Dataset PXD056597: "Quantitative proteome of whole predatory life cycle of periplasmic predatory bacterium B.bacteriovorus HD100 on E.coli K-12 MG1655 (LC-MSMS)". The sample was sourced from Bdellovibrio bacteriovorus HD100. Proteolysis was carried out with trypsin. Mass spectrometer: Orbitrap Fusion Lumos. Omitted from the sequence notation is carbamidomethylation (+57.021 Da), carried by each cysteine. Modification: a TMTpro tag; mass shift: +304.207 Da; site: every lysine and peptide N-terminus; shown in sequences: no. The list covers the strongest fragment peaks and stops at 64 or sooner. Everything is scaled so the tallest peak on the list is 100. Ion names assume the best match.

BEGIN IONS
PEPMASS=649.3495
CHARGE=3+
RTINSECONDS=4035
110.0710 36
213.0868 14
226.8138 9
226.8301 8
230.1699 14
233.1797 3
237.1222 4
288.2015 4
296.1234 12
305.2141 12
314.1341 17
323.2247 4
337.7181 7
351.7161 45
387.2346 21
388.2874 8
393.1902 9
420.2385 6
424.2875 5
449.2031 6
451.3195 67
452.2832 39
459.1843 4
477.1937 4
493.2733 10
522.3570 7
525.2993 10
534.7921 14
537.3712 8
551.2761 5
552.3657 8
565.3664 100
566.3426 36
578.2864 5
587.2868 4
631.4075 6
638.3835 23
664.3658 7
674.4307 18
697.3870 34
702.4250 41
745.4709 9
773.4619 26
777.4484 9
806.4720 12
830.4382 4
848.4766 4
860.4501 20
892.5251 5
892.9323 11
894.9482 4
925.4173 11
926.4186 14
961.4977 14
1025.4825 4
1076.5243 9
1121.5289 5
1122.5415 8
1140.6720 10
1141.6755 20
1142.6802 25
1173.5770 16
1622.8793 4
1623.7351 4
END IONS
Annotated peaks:
- 451.32: y1 +K
- 566.34: y2 +D
- 697.39: y3 +M
- 860.45: y4 +Y
- 961.50: y5 +T
- 1076.52: y6 +D
- 1173.58: y7 +P
- 587.29: y7^2
- 452.28: b1 +F
- 565.37: b2 +L
- 702.43: b3 +H
- 351.72: b3^2
- 773.46: b4 +A
- 387.23: b4^2
- 493.27: b6^2 +PD
- 578.29: y7-H2O^2
- 534.79: b7-H2O^2
- 424.29: a1
- 537.37: a2
- 674.43: a3
- 745.47: a4
- 213.09: internal-PD
- 296.12: internal-PDT-H2O
- 314.13: internal-PDT
- 477.19: internal-PDTY
- 110.07: imm. H
- 305.21: intact tag
What it could be:
* FLHAPDTYMDK, probability 0.99
Modified residues: only the fixed ones
Elemental formula: C77[13C]14H138N16[15N]4O24S
Explained intensity: 68%
Cleavages seen: 10 of 10
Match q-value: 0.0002
Protein match: Fructose-1,6-bisphosphatase (glpX, Q6MLT6)
Position in protein: 114-124
Neutral mass: 1945.027 Da
Order not shown by the fragments: none